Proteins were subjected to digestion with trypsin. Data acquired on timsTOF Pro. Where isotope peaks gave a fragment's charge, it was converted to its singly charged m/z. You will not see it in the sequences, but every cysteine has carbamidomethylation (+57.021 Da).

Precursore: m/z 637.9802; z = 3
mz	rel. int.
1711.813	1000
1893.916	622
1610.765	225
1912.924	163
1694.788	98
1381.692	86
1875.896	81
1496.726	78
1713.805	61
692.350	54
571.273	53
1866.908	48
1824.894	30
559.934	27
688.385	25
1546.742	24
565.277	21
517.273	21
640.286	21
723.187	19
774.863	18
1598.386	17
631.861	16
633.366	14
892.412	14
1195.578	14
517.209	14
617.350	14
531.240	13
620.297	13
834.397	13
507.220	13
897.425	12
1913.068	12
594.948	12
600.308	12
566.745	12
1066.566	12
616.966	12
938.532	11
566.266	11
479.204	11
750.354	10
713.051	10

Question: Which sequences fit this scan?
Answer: SLTNDWEEHLAVK(+86.04)HF (0.90)

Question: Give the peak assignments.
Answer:
517.273 y3
1066.566 y8
1381.692 y10
1496.726 y11
1610.765 y12
1711.813 y13
571.273 y13+++
1824.894 y14
531.240 b5
1694.788 y13-NH3
640.286 b11-NH3++
517.209 int(TNDW)